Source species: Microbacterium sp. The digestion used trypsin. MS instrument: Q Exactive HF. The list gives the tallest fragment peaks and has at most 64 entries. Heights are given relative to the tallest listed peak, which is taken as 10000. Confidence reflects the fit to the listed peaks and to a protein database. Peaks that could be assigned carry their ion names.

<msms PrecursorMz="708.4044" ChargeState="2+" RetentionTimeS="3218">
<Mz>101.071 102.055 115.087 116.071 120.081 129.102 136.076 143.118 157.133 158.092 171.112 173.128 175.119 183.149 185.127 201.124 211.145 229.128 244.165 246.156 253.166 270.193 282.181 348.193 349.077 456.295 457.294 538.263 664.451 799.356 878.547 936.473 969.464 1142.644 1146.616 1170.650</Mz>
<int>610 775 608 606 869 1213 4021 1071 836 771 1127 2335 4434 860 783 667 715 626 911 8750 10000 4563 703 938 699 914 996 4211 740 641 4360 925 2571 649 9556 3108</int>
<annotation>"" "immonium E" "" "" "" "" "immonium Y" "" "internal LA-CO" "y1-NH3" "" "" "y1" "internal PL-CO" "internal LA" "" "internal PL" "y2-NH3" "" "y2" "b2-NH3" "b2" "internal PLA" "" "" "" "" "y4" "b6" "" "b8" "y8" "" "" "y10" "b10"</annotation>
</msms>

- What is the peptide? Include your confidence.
  IRPLALVDYEAR, probability 0.99

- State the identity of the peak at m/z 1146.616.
  m/z 1146.616 is due to y10, that is, the last 10 residues (PLALVDYEAR), charge 1+.

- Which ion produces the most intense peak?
  At m/z 253.166: b2-NH3, corresponding to the first 2 residues (IR), charge 1+ after loss of ammonia.